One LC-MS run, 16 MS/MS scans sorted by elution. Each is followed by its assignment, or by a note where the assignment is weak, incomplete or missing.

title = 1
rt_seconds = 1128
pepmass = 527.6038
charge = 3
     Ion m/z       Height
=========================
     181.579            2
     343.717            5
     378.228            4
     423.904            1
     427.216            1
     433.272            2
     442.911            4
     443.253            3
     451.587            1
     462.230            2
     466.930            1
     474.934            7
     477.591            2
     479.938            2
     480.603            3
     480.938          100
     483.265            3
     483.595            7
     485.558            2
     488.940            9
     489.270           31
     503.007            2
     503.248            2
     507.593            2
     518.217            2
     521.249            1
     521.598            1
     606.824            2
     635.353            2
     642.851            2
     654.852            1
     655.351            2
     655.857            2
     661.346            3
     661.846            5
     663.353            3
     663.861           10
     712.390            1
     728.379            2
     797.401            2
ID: (tmtpro)-GAPRS(ph)PERNGR
Confidence: fairly confident
Lower-ranked matches: none
Precursor error: -0.6 ppm
Fragment matches: 343.72 = b4++; 378.23 = b5-H3PO4++; 797.40 = y7-H3PO4+; 728.38 = y6+; 433.27 = b2+; 521.60 = precursor-H2O+++; 427.22 = b5++; 654.85 = b10-H3PO4++

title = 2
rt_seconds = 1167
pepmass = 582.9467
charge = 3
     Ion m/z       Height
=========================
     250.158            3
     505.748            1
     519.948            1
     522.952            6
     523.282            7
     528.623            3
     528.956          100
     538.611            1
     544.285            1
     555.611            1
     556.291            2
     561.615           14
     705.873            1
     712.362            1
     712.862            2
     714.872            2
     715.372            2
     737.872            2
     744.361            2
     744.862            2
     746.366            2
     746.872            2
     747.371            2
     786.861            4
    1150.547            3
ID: (tmtpro)-TAM(ox)GSNQAS(ph)PARR
Confidence: tentative
Lower-ranked matches: none
Fragment matches: 561.62 = precursor-CH4SO+++; 786.86 = b12++; 250.16 = y4++; 1150.55 = b9-H3PO4+; 737.87 = b12-H3PO4++

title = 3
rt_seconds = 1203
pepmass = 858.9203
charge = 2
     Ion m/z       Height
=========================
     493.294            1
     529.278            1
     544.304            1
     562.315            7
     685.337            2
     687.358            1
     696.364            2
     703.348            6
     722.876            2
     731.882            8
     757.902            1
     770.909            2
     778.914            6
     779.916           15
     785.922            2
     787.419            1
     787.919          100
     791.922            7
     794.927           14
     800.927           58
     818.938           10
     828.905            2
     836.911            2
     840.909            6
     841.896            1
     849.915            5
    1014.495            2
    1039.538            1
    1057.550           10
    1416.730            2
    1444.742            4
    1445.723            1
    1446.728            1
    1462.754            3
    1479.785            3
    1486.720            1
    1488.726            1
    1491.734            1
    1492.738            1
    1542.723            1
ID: (tmtpro)-STS(ph)PTRGGGGSAAAR
Confidence: fairly confident
Lower-ranked matches: none
Precursor error: -0.9 ppm
Fragment matches: 1057.55 = y12+; 562.32 = b3-H3PO4+; 703.35 = y9+; 849.92 = precursor-H2O++; 1444.74 = b14-H3PO4+; 1014.50 = b6+; 722.88 = b14-H3PO4++; 685.34 = y9-H2O+; 1039.54 = y12-H2O+; 529.28 = y12++; 1542.72 = b14+; 687.36 = b13-H3PO4++; 493.29 = b2+

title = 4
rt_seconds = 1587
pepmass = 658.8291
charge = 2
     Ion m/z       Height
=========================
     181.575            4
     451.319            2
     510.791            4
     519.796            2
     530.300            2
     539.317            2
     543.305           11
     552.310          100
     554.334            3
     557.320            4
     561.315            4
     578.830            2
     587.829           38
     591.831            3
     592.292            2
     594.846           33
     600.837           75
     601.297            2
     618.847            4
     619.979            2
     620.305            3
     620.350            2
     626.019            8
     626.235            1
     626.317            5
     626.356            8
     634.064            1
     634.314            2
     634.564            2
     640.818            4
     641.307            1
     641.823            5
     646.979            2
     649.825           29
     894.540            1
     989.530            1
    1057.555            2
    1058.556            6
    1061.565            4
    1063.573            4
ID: (tmtpro)-RTNATATT(ph)P
Confidence: fairly confident
Lower-ranked matches: none
Precursor error: -1.6 ppm
Fragment matches: 552.31 = b8-H3PO4++; 649.83 = precursor-H2O++; 510.79 = b7++; 592.29 = b8-H2O++; 601.30 = b8++

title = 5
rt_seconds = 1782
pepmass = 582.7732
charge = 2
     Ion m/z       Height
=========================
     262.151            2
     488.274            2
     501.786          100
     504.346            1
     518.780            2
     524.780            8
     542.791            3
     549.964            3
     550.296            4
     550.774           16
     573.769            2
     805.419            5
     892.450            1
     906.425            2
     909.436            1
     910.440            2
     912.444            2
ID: (tmtpro)-GGLGM(ox)S(ph)SR
Confidence: fairly confident
Lower-ranked matches: none
Precursor error: -1.0 ppm
Fragment matches: 550.77 = precursor-CH4SO++; 805.42 = b6-H3PO4+; 262.15 = y2+; 573.77 = precursor-H2O++; 892.45 = b7-H3PO4+; 504.35 = a3+

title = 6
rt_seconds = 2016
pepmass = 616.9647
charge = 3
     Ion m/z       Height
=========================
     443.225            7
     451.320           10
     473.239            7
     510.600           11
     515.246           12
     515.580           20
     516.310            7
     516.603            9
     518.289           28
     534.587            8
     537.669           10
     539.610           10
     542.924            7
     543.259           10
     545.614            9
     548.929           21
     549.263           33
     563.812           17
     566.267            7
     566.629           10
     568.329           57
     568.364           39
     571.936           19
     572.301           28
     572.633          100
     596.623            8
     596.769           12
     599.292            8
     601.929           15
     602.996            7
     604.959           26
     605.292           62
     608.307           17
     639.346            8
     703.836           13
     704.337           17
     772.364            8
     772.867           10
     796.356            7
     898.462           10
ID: (tmtpro)-GSS(ph)PTHSATPVHTSV
Confidence: tentative
Lower-ranked matches: (tmtpro)-GS(ph)SPTHSATPVHTSV (doubtful); (tmtpro)-GSSPT(ph)HSATPVHTSV (doubtful)
Fragment matches under the best match: 518.29 = b3-H3PO4+; 608.31 = y12-H2O++; 704.34 = b11++ M+1; 703.84 = b11++; 596.77 = b9-H2O++; 772.87 = b12++ M+1; 898.46 = y9+; 639.35 = y6+; 772.36 = b12++; 443.23 = y4+; 796.36 = b5-H2O+

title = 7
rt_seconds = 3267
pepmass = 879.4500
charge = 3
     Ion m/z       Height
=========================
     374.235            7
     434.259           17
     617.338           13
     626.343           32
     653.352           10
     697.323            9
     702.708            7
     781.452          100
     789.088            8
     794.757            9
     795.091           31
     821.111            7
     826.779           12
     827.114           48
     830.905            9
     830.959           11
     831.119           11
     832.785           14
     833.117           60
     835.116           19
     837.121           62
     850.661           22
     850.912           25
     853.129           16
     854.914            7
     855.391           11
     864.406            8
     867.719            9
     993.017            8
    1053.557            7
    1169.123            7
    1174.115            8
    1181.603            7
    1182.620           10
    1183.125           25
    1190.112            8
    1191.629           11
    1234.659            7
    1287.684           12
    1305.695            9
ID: (tmtpro)-ESSREALVEPASES(ph)PRPALAR
Confidence: tentative
Lower-ranked matches: (tmtpro)-ESSREALVEPAS(ph)ESPRPALAR (doubtful)
Fragment matches under the best match: 1183.13 = b20-H3PO4++ M+1; 434.26 = b1+; 617.34 = y12-H3PO4++; 1287.68 = b9-H2O+; 653.35 = b9++; 1182.62 = b20-H3PO4++; 1305.70 = b9+

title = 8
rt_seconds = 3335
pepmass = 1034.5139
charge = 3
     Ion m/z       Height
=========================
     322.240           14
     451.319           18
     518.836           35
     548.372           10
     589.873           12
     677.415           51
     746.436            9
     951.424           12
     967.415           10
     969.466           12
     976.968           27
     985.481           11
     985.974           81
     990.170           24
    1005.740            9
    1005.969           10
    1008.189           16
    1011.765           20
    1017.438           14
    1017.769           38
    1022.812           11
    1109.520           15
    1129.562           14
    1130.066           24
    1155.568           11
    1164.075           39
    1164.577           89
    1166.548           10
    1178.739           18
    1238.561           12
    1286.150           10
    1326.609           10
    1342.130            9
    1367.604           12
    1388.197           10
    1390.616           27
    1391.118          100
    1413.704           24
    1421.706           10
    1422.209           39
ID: (tmtpro)-ENC(cam)NSSIEENSGTVK(tmtpro)S(ph)PEK(tmtpro)
Confidence: fairly confident
Lower-ranked matches: none
Precursor error: -0.2 ppm
Fragment matches: 1164.58 = b16-H3PO4++ M+1; 677.42 = y3+; 1164.08 = b16-H3PO4++; 1130.07 = b15++ M+1; 1178.74 = y5-H3PO4+; 451.32 = y1+; 1109.52 = b7+; 1129.56 = b15++; 1367.60 = b9+; 1238.56 = b8+; 589.87 = y5-H3PO4++; 746.44 = y4-H3PO4+

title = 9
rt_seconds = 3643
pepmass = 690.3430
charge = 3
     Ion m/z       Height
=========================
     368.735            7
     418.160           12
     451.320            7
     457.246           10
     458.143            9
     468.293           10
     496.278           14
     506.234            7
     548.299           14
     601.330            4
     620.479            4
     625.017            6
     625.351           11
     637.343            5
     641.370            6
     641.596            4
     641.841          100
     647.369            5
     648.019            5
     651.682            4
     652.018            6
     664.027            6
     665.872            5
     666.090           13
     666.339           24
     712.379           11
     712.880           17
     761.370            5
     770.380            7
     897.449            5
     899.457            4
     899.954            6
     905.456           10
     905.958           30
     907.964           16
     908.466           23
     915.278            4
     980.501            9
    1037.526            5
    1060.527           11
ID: (tmtpro)-QDVFGEGS(ph)EERK(tmtpro)
Confidence: confident
Lower-ranked matches: none
Precursor error: -2.5 ppm
Fragment matches: 712.88 = y10-H3PO4++ M+1; 548.30 = b2+; 496.28 = y6-H3PO4++; 712.38 = y10-H3PO4++; 980.50 = b6+; 368.74 = y3++; 451.32 = y1+; 1037.53 = b7+; 761.37 = y10++; 647.37 = b3+

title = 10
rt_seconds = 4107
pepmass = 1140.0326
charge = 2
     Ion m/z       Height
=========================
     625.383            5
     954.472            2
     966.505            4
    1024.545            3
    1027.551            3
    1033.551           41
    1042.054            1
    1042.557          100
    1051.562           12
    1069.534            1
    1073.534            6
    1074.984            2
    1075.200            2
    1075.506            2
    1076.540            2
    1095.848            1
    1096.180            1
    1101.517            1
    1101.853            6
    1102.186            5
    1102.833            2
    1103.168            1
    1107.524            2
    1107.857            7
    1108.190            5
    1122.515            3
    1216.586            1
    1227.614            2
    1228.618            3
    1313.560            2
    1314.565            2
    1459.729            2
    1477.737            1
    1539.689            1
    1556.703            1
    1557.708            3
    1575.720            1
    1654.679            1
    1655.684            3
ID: (tmtpro)-AS(ph)SRVS(ph)GGFPEDSSK(tmtpro)
Confidence: doubtful
Lower-ranked matches: (tmtpro)-ASS(ph)RVS(ph)GGFPEDSSK(tmtpro) (doubtful); (tmtpro)-AS(ph)S(ph)RVSGGFPEDSSK(tmtpro) (doubtful)
Fragment matches under the best match: 625.38 = y3+; 966.51 = y6+; 1314.57 = b9+ M+1; 1313.56 = b9+; 1227.61 = y9+; 954.47 = b6-H3PO4+; 1654.68 = b12+; 1556.70 = b12-H3PO4+

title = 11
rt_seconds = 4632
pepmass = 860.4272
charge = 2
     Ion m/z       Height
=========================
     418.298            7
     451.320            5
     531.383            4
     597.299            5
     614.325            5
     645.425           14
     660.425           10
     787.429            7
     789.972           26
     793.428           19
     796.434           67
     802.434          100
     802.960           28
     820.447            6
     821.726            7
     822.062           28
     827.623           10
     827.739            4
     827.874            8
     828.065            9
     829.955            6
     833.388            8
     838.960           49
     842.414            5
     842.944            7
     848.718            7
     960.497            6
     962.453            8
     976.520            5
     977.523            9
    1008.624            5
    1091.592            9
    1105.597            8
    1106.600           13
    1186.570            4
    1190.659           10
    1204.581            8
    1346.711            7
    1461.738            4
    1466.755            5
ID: (tmtpro)-LLEGTGSEVSS(ph)TR
Confidence: tentative
Lower-ranked matches: (tmtpro)-LLEGTGSEVS(ph)STR (doubtful); (tmtpro)-LLEGTGSEVSST(ph)R (doubtful)
Fragment matches under the best match: 660.43 = b3+; 1190.66 = b9+; 1091.59 = b8+; 1204.58 = y12-H3PO4+; 962.45 = y10-H3PO4+; 418.30 = b1+; 1346.71 = b11-H3PO4+; 531.38 = b2+

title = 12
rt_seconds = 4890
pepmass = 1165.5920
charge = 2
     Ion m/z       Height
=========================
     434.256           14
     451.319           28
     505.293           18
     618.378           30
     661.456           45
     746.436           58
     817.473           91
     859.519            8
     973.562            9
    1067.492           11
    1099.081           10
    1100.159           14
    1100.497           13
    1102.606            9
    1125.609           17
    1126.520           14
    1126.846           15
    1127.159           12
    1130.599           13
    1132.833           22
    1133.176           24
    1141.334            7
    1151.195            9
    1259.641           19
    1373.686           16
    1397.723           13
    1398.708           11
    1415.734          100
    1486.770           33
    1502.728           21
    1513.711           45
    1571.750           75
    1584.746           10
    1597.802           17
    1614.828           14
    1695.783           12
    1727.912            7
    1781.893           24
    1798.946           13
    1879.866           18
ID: (tmtpro)-EAIQAPSEENES(ph)PLK(tmtpro)
Confidence: confident
Lower-ranked matches: none
Precursor error: -0.2 ppm
Fragment matches: 1415.73 = y10-H3PO4+; 817.47 = b5+; 1571.75 = b12-H3PO4+; 746.44 = b4+; 661.46 = y3+; 1513.71 = y10+; 1486.77 = y11-H3PO4+; 618.38 = b3+; 451.32 = y1+; 1781.89 = b14-H3PO4+; 1502.73 = b11+; 1259.64 = b9+; 505.29 = b2+; 1879.87 = b14+; 1373.69 = b10+; 1614.83 = y12-H3PO4+; 434.26 = b1+; 1798.95 = y14-H3PO4+; 1130.60 = b8+; 1695.78 = y12-NH3+; 1584.75 = y11+; 1102.61 = y7-H3PO4+; 973.56 = y6-H3PO4+; 859.52 = y5-H3PO4+; 1727.91 = y13-H3PO4+

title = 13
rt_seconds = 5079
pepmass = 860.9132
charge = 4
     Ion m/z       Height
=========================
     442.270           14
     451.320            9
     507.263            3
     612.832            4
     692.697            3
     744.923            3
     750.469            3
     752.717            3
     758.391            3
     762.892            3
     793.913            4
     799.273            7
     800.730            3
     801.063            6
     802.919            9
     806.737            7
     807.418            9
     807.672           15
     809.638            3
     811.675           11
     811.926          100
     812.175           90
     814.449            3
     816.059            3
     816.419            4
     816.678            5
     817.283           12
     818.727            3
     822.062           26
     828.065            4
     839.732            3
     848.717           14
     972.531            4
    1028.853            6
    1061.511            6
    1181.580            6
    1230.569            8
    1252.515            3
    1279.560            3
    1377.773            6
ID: (tmtpro)-AAELAET(ph)QS(ph)EEEK(tmtpro)EEDFREK(tmtpro)
Confidence: tentative
Lower-ranked matches: none
Fragment matches: 442.27 = y4++; 451.32 = y1+; 1230.57 = b16-H3PO4++; 972.53 = b7-H3PO4+; 692.70 = y11+++; 1279.56 = b16++

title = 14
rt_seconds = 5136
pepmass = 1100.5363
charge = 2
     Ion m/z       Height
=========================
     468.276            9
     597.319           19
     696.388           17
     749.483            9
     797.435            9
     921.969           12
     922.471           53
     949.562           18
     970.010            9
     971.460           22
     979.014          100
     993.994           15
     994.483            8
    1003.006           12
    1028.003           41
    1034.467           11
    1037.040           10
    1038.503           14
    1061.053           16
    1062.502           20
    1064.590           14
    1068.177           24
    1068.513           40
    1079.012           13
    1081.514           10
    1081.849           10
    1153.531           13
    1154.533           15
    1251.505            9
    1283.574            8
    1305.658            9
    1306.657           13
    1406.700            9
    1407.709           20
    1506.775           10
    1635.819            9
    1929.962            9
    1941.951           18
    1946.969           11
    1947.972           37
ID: (tmtpro)-DSESSPNDFSVS(ph)LK(tmtpro)
Confidence: doubtful
Lower-ranked matches: (tmtpro)-DSESSPNDFS(ph)VSLK(tmtpro) (doubtful); (tmtpro)-DSESS(ph)PNDFSVSLK(tmtpro) (doubtful); (tmtpro)-T(ph)SLGTGHVSNSENRISR as its M+1 isotope (doubtful)
Fragment matches under the best match: 1064.59 = y6+; 1283.57 = b9+

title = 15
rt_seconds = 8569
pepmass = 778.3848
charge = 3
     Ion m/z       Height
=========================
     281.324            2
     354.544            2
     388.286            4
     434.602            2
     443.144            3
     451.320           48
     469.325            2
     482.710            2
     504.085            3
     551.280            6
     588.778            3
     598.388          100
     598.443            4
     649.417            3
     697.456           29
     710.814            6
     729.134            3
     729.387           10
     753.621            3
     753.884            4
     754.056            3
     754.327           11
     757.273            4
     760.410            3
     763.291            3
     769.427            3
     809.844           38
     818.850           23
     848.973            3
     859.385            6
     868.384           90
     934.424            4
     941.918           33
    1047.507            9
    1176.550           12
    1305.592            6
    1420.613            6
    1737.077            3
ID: (tmtpro)-FSS(ph)LDLEEDSEVFK(tmtpro)
Confidence: tentative
Lower-ranked matches: (tmtpro)-FS(ph)SLDLEEDSEVFK(tmtpro) (tentative)
Fragment matches under the best match: 598.39 = y2+; 451.32 = y1+; 697.46 = y3+; 1176.55 = b7+; 1047.51 = b6+; 1305.59 = b8+; 1420.61 = b9+; 934.42 = b5+

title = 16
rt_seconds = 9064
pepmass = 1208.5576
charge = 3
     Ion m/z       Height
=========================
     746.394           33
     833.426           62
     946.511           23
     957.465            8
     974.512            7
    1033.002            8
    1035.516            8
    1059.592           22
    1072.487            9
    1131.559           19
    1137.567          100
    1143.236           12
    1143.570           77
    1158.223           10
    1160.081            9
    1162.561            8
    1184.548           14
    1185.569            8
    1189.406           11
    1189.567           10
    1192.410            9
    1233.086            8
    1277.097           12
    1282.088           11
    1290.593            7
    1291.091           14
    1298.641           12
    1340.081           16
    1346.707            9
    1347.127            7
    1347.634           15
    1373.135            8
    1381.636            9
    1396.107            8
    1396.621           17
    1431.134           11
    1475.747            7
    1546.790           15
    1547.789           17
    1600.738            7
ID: (tmtpro)-LLGS(ph)SDDLSS(ph)DSEGHIAEESALLSPQQAFR
Confidence: doubtful
Lower-ranked matches: (tmtpro)-LLGS(ph)SDDLS(ph)SDSEGHIAEESALLSPQQAFR (doubtful); (tmtpro)-LLGSS(ph)DDLSS(ph)DSEGHIAEESALLSPQQAFR (doubtful); (tmtpro)-LLGSS(ph)DDLS(ph)SDSEGHIAEESALLSPQQAFR (doubtful)
Fragment matches under the best match: 833.43 = y7+; 746.39 = y6+; 946.51 = y8+; 1059.59 = y9+; 1396.62 = b23++ M+1; 1547.79 = y14+ M+1; 1546.79 = y14+; 1347.63 = b23-H3PO4++ M+1; 1291.09 = b22-H3PO4++ M+1; 1072.49 = b7+; 1346.71 = y12+; 1185.57 = b8+; 1396.11 = b23++; 957.47 = b6+; 1035.52 = y19++; 1290.59 = b22-H3PO4++; 974.51 = b7-H3PO4+; 1475.75 = y13+; 1347.13 = b23-H3PO4++

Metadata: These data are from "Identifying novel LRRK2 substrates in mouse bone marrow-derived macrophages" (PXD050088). Source organism: Mus musculus. Recorded for this sample: material: bone marrow-derived macrophages. Protease: trypsin. Fragmentation was carried out by CID, with Orbitrap Eclipse as the instrument.